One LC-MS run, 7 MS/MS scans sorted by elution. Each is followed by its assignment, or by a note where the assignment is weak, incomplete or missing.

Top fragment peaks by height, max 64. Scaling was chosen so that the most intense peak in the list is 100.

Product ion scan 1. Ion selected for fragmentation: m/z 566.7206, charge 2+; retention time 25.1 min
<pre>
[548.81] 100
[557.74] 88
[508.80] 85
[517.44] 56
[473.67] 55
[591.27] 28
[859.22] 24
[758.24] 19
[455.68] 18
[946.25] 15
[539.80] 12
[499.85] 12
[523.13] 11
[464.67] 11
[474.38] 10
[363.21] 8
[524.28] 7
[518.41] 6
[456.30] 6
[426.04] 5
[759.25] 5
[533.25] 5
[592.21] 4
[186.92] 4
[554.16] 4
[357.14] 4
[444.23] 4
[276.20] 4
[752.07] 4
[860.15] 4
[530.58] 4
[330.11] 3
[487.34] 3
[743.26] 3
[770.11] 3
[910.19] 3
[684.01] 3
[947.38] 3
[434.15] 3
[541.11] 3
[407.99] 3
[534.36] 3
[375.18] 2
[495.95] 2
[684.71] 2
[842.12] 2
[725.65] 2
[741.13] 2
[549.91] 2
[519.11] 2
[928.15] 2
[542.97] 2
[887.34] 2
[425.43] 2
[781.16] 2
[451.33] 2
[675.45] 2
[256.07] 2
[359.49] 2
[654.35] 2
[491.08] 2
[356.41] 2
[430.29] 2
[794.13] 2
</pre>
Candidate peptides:
1. DASTS(+79.97)PMSTR: confident, 99%
Bond coverage: 6 of 9
Identified fragments:
186.92 b2
276.20 y2
357.14 b4-H2O
363.21 y3
375.18 b4
444.23 b5-H3PO4
464.67 y8-H2O 2+
473.67 y8 2+
517.44 precursor-H3PO4 2+
541.11 b6-H3PO4
557.74 precursor-H2O 2+
591.27 y5
592.21 y5 isotope
741.13 y6-NH3
752.07 b7-H2O
758.24 y6
759.25 b8-H3PO4
770.11 b7
859.22 y7
946.25 y8
947.38 y8 isotope

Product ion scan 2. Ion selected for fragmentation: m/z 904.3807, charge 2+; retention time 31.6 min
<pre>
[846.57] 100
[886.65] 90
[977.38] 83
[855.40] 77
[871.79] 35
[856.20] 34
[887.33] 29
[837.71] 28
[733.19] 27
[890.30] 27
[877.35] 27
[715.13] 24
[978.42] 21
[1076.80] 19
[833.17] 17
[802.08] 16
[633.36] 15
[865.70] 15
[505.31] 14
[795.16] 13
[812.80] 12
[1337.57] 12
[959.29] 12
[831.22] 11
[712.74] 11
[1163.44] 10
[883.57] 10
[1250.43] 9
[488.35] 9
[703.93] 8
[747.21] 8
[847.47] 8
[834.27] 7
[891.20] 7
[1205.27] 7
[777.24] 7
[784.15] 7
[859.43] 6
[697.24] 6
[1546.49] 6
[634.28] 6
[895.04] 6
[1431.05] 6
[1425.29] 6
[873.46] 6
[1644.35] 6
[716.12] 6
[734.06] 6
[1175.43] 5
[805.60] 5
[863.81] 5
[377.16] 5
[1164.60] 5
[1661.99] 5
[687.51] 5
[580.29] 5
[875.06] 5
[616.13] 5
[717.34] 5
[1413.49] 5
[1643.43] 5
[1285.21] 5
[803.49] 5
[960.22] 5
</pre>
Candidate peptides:
1. S(+79.97)TDSSSSVSGSLQQETK: possible, 50%
2. ST(+79.97)DSSSSVSGSLQQETK: unlikely, 25%
3. STDS(+79.97)SSSVSGSLQQETK: unlikely, 20%
The site of the modification is ambiguous.
Identified fragments (top candidate):
377.16 y3
505.31 y4
616.13 y5-NH3
633.36 y5
712.74 y14 2+
715.13 b7-NH3
716.12 b7-NH3 isotope
733.19 b8-H3PO4
734.06 b8-H3PO4 isotope
831.22 b8
833.17 y7
834.27 y7 isotope
855.40 precursor-H3PO4 2+
873.46 y8-NH3
877.35 b10-H3PO4
890.30 y8
891.20 y8 isotope
959.29 y9-H2O
960.22 y9-H2O isotope
977.38 y9
978.42 y9 isotope
1163.44 y11
1164.60 y11 isotope
1175.43 b12
1205.27 b13-H3PO4
1250.43 y12
1337.57 y13
1413.49 b14-H2O
1643.43 b16-H2O

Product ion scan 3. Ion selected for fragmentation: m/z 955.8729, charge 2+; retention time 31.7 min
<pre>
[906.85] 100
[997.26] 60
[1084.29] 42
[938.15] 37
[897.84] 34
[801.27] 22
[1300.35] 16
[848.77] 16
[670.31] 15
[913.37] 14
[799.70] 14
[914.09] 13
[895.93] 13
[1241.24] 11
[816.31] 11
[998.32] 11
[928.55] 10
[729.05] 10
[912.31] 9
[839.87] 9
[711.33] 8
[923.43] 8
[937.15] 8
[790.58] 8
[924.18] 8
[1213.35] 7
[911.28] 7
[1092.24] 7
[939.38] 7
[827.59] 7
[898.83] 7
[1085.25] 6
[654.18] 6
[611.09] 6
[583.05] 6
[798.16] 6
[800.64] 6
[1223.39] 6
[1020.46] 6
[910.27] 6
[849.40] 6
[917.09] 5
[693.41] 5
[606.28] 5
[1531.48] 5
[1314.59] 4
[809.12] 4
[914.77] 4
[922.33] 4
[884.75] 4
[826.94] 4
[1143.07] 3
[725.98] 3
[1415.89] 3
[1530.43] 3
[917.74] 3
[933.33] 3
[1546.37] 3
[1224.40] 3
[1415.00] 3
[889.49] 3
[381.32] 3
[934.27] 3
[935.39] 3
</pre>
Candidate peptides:
1. TINS(+79.97)DSESPVMSSDSM(+15.99)K: probable, 95%
Bond coverage: 7 of 16
Identified fragments:
611.09 b5
670.31 y6
729.05 b7-H3PO4
799.70 y15-H3PO4 2+
801.27 y7
809.12 b7-H2O
816.31 b8-H3PO4
826.94 b7
839.87 y15-H2O 2+
848.77 y15 2+
906.85 precursor-H3PO4 2+
913.37 b9-H3PO4
914.09 b8
997.26 y9
998.32 y9 isotope
1084.29 y10
1085.25 y10 isotope
1092.24 b10-H2O
1223.39 b11-H2O
1241.24 b11
1300.35 y12
1530.43 b14

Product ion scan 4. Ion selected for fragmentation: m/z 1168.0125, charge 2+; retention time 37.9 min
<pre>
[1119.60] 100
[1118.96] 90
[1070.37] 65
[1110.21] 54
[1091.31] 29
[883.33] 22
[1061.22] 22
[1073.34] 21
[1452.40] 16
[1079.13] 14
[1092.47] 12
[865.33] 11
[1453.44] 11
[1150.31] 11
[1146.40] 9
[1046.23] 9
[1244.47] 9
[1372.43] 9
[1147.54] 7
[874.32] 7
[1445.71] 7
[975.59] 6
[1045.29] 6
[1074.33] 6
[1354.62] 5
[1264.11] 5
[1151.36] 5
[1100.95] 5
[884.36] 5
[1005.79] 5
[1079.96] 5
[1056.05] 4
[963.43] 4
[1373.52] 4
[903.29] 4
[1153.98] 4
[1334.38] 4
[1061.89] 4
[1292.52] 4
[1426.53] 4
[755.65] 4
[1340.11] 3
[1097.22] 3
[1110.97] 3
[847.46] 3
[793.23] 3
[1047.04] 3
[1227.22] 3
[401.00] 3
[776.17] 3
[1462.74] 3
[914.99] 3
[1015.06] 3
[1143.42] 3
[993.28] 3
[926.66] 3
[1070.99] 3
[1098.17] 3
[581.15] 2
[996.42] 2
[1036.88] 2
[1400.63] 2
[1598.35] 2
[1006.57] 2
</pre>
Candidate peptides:
1. (-17.03)-QRRS(+79.97)S(+79.97)DQAVPAIPTSNSYSK: unlikely, 15%
2. (-17.03)-QRRS(+79.97)SDQAVPAIPTSNSYS(+79.97)K: unlikely, 15%
3. (-17.03)-QRRSS(+79.97)DQAVPAIPTSNSYS(+79.97)K: unlikely, 15%
4. (-17.03)-QRRS(+79.97)SDQAVPAIPTS(+79.97)NSYSK: unlikely, 10%
5. something unlisted: possible, 45%
The site of the modification is ambiguous.
Identified fragments (top candidate):
865.33 y8-H2O
883.33 y8
884.36 y8 isotope
903.29 b7-H3PO4
996.42 y9
1046.23 b19-H3PO4 2+
1073.34 b9-H3PO4
1074.33 b9-H3PO4 isotope
1118.96 precursor-H3PO4 2+
1143.42 a9
1354.62 b12-H3PO4
1445.71 y14-NH3
1452.40 b12
1453.44 b12 isotope
1462.74 y14

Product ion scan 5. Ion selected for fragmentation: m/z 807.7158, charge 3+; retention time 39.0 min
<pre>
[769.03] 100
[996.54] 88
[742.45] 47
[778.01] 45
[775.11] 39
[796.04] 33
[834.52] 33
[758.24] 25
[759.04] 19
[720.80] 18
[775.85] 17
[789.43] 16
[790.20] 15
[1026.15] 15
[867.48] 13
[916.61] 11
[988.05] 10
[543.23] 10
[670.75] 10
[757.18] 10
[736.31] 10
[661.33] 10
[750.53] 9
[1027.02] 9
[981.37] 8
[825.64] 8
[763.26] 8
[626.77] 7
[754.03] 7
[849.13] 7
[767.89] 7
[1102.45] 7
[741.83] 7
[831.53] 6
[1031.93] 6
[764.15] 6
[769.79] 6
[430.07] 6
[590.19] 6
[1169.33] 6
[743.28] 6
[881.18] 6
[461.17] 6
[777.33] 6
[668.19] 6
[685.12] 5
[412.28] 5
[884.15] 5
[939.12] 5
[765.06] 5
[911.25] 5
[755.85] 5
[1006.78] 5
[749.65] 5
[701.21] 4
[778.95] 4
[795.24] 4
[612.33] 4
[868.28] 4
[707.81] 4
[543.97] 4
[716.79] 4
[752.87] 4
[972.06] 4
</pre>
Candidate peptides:
1. LGSTAPQVLNTSS(+79.97)PAQQAENEAK: probable, 85%
2. LGSTAPQVLNTS(+79.97)SPAQQAENEAK: unlikely, 10%
The site of the modification is ambiguous.
Bond coverage: 14 of 22
Identified fragments (top candidate):
412.28 b5-H2O
430.07 b5
461.17 y4
543.23 y10 2+
590.19 y5
626.77 y11 2+
661.33 y6
670.75 y12 2+
720.80 y13 2+
736.31 b8-H2O
752.87 b15 2+
767.89 b16-H3PO4 2+
769.03 y14-H2O 2+
775.11 precursor-H3PO4 3+
778.01 y14 2+
789.43 y7
834.52 y15 2+
867.48 b9 or b18-H3PO4 2+
916.61 b18 2+
981.37 b10 or b19 2+
996.54 y18 2+
1031.93 y19 2+
1102.45 b21 2+

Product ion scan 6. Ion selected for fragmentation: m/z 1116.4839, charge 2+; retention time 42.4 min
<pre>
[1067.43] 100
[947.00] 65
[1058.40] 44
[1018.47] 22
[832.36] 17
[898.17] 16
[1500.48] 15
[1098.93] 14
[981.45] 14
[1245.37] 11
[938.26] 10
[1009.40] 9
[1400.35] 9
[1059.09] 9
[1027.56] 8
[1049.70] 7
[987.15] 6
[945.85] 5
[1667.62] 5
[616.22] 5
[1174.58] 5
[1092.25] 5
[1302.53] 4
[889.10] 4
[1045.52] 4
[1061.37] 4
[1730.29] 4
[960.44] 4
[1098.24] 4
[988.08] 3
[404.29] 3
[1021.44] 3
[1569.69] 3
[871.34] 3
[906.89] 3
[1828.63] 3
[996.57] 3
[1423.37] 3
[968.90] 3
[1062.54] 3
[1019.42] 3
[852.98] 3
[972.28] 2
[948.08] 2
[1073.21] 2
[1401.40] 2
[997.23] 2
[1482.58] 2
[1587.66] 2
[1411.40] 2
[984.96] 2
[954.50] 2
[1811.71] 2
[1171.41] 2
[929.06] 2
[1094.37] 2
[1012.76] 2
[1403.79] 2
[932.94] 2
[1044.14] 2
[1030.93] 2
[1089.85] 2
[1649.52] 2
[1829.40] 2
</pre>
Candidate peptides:
1. ATS(+79.97)PKS(+79.97)PSAALNDSLVEC(+57.02)PK: probable, 95%
Bond coverage: 7 of 19
Identified fragments:
832.36 y7
889.10 b9-H3PO4
898.17 b8-H2O
938.26 y17-H2O 2+ or y17-NH3 2+
945.85 b18-H3PO4 2+
947.00 y17 2+ or y8
960.44 b10-H3PO4
981.45 y18-H3PO4 2+
987.15 b9
988.08 b9 isotope
1021.44 y18-H2O 2+
1058.40 b10
1061.37 y9
1062.54 y9 isotope
1067.43 precursor-H3PO4 2+
1073.21 b11-H3PO4
1174.58 y10
1245.37 y11
1302.53 b13-H3PO4
1400.35 b13
1401.40 b13 isotope
1482.58 y14-H2O
1500.48 y14
1569.69 y15-H3PO4
1649.52 y15-H2O
1667.62 y15
1828.63 b17

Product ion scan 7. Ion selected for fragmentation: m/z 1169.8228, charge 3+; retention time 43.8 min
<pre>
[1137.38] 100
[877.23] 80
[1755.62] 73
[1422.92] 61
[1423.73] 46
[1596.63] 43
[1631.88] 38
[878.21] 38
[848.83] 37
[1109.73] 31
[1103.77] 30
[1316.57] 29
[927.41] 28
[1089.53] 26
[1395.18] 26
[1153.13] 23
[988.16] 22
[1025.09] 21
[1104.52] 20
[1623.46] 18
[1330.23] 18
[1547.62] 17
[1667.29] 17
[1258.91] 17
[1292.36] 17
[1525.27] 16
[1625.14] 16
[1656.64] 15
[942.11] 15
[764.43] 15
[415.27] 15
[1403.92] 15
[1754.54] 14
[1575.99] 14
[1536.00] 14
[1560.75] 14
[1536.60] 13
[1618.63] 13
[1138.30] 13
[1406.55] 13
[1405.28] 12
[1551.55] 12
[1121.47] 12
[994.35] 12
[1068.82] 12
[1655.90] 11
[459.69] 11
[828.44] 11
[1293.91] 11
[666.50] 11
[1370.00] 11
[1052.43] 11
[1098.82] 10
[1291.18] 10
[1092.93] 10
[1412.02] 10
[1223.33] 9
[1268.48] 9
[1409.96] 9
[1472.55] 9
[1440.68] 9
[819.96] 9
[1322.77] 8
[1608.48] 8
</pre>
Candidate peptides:
1. (-17.03)-QAPGVGAVGGAS(+79.97)PEREEVGAGYNS(+79.97)EDEYEAAAAR: possible, 55%
2. (-17.03)-QAPGVGAVGGAS(+79.97)PEREEVGAGYNSEDEY(+79.97)EAAAAR: unlikely, 35%
3. something unlisted: unlikely, 10%
The site of the modification is ambiguous.
Identified fragments (top candidate):
828.44 b17 2+ or y16-H3PO4 2+
848.83 y15 2+
942.11 b20 2+
1137.38 precursor-H3PO4 3+
1330.23 b27-H3PO4 2+
1370.00 b27-H2O 2+
1422.92 y26 2+
1472.55 y27 2+
1525.27 b29 2+
1536.60 y29 2+
1551.55 y13-NH3 or b30-H2O 2+
1560.75 b30 2+
1608.48 y14-NH3
1631.88 b32 2+
1655.90 b17 or y16-H3PO4
1667.29 b33 2+

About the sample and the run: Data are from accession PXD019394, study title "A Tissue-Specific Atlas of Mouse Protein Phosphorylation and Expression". The sample was sourced from Mus musculus. Recorded for this sample: run type: fraction series; material: testis; extract: phosphopeptides, SCX-IMAC enrichment; fraction: 4. The peptides come from proteins digested with trypsin. Fragmentation: CID; instrument: LTQ Orbitrap. MS2 resolution: low (0.5 m/z tolerance).